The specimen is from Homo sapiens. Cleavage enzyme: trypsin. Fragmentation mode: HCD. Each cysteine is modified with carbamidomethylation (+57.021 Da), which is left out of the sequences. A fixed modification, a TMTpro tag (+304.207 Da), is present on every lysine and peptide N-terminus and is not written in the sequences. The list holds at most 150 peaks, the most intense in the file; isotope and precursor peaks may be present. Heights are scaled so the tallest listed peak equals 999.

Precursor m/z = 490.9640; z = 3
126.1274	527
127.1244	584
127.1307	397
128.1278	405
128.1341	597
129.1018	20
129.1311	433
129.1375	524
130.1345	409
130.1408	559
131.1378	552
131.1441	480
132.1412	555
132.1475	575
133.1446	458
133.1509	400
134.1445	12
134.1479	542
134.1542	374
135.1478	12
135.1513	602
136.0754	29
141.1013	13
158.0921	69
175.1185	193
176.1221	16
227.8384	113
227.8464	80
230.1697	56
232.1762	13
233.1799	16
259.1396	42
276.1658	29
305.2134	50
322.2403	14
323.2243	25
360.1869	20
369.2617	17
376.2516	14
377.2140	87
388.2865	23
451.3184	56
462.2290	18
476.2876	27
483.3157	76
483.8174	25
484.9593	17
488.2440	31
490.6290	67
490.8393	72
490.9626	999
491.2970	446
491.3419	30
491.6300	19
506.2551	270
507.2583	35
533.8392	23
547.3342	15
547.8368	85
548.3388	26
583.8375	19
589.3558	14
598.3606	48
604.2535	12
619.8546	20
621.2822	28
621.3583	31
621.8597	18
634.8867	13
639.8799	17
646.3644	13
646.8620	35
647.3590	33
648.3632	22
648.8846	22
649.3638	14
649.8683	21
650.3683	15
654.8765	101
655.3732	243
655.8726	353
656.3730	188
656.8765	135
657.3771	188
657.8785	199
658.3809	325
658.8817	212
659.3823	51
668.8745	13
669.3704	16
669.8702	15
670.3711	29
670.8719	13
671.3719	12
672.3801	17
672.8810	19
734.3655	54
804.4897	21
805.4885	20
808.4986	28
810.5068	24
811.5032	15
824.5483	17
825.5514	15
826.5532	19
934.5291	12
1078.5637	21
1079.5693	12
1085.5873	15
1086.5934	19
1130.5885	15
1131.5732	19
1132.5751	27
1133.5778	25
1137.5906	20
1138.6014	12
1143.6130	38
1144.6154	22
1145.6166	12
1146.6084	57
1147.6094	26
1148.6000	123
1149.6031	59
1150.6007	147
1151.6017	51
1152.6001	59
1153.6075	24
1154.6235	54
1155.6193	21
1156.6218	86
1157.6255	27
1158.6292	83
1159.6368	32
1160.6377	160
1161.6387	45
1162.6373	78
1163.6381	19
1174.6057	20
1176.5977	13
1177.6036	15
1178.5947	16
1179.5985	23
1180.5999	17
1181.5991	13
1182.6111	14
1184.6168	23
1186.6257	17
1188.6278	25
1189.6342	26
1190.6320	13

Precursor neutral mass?
1469.870 Da, from (m/z − 1.00728) × 3.

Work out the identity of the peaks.
175.1185 y1 +R
276.1658 y2 +T
377.2140 y3 +T
506.2551 y4 +E
621.2822 y5 +D
734.3655 y6 +L
369.2617 b1 2+ +K
483.3157 b3 2+ +LD
547.8368 b4 2+ +E
598.3606 b5 2+ +T
648.8846 b6 2+ +T
158.0921 y1-NH3
259.1396 y2-NH3
360.1869 y3-NH3
488.2440 y4-H2O
604.2535 y5-NH3
589.3558 b5-H2O 2+
639.8799 b6-H2O 2+
484.9593 parent-H2O 3+
490.9626 parent 3+
305.2134 cleaved tag
126.1274 reporter ion
127.1244 reporter ion
127.1307 reporter ion
128.1278 reporter ion
128.1341 reporter ion
129.1311 reporter ion
129.1375 reporter ion
130.1345 reporter ion
130.1408 reporter ion
131.1378 reporter ion
131.1441 reporter ion
132.1412 reporter ion
132.1475 reporter ion
133.1446 reporter ion
133.1509 reporter ion
134.1445 reporter ion
134.1479 reporter ion
134.1542 reporter ion
135.1478 reporter ion
135.1513 reporter ion
176.1221 y1 iso1
483.8174 b3 2+ iso1
491.2970 parent 3+ iso1
491.6300 parent 3+ iso2
507.2583 y4 iso1
548.3388 b4 2+ iso1

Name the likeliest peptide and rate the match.
KLDETTR
Certainty: 0.99

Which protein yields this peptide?
Bromodomain-containing protein 7 (BRD7, Q9NPI1), residues 545 to 551.